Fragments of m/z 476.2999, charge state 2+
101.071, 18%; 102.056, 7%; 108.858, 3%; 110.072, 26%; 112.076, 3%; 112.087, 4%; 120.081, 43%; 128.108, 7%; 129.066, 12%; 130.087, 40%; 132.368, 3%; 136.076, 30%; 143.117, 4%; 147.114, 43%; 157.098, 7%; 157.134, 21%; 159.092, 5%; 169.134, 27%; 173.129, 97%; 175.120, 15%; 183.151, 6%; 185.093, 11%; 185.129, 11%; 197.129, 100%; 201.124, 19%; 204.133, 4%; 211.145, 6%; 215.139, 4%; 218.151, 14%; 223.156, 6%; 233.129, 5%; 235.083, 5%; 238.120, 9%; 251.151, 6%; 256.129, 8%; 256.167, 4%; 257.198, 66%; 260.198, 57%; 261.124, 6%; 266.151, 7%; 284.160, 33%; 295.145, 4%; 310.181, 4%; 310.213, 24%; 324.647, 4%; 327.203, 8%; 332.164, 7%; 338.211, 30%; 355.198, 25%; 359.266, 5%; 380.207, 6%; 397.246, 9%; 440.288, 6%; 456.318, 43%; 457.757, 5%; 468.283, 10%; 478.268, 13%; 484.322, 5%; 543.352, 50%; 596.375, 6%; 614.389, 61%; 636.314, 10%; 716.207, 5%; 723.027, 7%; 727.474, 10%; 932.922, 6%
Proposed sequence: (-17.03)-QILASPVIK
ID confidence: 99%
Modifications: cyclisation to pyroglutamate on the N-terminus | Elemental formula: C45H78N10O12 | Bonds covered: 7 of 8 | Stretches of unproven order: Q1-I2
Peak labels:
mz,ion
197.129,a2
614.389,y6
260.198,y2
543.352,y5
147.114,y1
456.318,y4
130.087,y1-NH3
284.160,int SPV
338.211,b3
355.198,int ASPV
310.213,a3
157.134,int LA-CO
101.071,imm(Q)
478.268,b5-H2O
185.129,int LA
185.093,int SP
727.474,y7
397.246,int SPVI
238.120,int ASP-H2O
256.129,int ASP
157.098,int SP-CO
266.151,int SPV-H2O
596.375,y6-H2O
359.266,y3

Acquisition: Recorded for this sample: organism: Treponema sp. T19; material: cell pellet. Digest: trypsin. Instrument of acquisition: Q Exactive.